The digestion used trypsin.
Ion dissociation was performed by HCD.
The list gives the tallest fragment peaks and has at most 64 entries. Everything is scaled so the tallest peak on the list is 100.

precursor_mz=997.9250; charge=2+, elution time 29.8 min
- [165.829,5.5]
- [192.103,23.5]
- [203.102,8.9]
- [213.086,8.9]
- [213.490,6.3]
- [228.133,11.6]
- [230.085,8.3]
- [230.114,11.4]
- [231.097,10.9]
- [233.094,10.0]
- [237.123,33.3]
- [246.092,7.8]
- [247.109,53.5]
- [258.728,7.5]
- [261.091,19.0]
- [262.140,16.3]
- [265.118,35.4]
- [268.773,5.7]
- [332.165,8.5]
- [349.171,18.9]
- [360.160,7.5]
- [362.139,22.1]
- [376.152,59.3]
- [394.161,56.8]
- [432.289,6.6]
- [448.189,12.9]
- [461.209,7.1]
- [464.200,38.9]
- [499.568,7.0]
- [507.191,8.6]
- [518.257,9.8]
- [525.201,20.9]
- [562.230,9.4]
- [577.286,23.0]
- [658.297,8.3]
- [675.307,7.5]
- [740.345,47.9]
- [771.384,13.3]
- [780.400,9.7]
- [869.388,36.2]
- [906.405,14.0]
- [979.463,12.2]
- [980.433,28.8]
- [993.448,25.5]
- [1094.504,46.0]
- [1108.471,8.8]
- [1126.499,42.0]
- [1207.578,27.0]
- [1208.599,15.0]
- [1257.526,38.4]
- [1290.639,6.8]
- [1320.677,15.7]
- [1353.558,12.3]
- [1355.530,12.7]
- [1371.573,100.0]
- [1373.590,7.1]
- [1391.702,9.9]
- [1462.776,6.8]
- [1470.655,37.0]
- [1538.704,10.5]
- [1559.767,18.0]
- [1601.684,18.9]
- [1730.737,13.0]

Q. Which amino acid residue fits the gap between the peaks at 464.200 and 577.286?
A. Subtraction gives 113.086, which matches the residue mass of leucine or isoleucine (L/I) (113.084).

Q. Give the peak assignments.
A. 203.102 [internal-TE-CO], 213.086 [internal-TE-H2O], 231.097 [internal-TE], 233.094 [internal-EM-CO], 237.123 [a2], 246.092 [internal-NM], 247.109 [b2-H2O], 261.091 [internal-EM], 262.140 [y2], 265.118 [b2], 349.171 [y3], 360.160 [internal-EMV], 362.139 [internal-TEM], 376.152 [b3-H2O], 394.161 [b3], 461.209 [internal-TEMV], 464.200 [y4], 507.191 [b4-H2O], 525.201 [b4], 577.286 [y5], 740.345 [y6], 869.388 [y7], 980.433 [y8-NH3], 1108.471 [y9-H2O], 1126.499 [y9], 1257.526 [y10], 1353.558 [y11-H2O], 1371.573 [y11], 1470.655 [y12], 1601.684 [y13], 1730.737 [y14]

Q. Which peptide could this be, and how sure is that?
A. YTEMVNMEQEYLDSDK
Reliability: very strong, 99%
Other contenders: none in contention